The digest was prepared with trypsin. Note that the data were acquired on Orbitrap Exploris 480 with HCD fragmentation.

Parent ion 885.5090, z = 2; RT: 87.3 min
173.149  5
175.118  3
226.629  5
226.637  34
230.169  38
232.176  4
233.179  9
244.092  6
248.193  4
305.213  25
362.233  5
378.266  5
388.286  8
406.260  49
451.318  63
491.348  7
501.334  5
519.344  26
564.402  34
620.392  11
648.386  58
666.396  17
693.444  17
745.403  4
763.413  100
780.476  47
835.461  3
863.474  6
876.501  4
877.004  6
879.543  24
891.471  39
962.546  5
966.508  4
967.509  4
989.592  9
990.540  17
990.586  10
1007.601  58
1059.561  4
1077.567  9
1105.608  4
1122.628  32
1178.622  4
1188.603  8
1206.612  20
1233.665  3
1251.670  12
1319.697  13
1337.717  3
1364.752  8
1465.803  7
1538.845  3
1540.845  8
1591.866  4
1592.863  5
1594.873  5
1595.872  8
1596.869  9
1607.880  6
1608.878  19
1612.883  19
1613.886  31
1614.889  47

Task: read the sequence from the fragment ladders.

Given a precursor m/z of 885.5090 and a charge of 2+, the neutral mass equals 1769.003 Da.

y series, reading in from the C-terminus, initial value water plus a proton (19.018):
y1 451.318: +432.300 = K(+304.21)
y2 564.402: +113.084 = L/I
y3 693.444: +129.042 = E
y4 780.476: +87.032 = S
y5 879.543: +99.067 = V
y6 1007.601: +128.058 = Q
y7 1122.628: +115.027 = D
y8 1251.670: +129.042 = E
y9 1364.752: +113.082 = L/I
What remains between the final y ion and the whole peptide (MH+)? 405.26 = T with the terminal +304.21

b series from the N-terminal end, starting value H+ (1.007):
b1 406.260: +405.253 = T with the terminal +304.21
b2 519.344: +113.084 = L/I
b3 648.386: +129.042 = E
b4 763.413: +115.027 = D
b5 891.471: +128.058 = Q
b6 990.540: +99.069 = V
b7 1077.567: +87.027 = S
b8 1206.612: +129.045 = E
b9 1319.697: +113.085 = L/I
Beyond the last b ion, up to the whole peptide (MH+, less water): 432.30 = K(+304.21)

This spectrum was matched to [+304.2071]-TLEDQVSELK[+304.2071], which has a computed mass of 1769.007 Da. Telling L from I takes more than these masses.

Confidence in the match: 99%
Peaks accounted for: 451.318 = y1, 564.402 = y2, 693.444 = y3, 780.476 = y4, 879.543 = y5, 1007.601 = y6, 1122.628 = y7, 1251.670 = y8, 1364.752 = y9, 406.260 = b1, 519.344 = b2, 648.386 = b3, 763.413 = b4, 891.471 = b5, 990.540 = b6, 1077.567 = b7, 1206.612 = b8, 1319.697 = b9, 989.592 = y6-H2O, 1105.608 = y7-NH3, 1233.665 = y8-H2O, 501.334 = b2-H2O, 745.403 = b4-H2O, 1059.561 = b7-H2O, 1188.603 = b8-H2O, 378.266 = a1, 491.348 = a2, 620.392 = a3, 863.474 = a5, 962.546 = a6, 1178.622 = a8, 876.501 = prec-H2O^2, 244.092 = internal DQ, 305.213 = intact tag, 877.004 = prec-H2O^2 M+1, 990.586 = y6-H2O M+1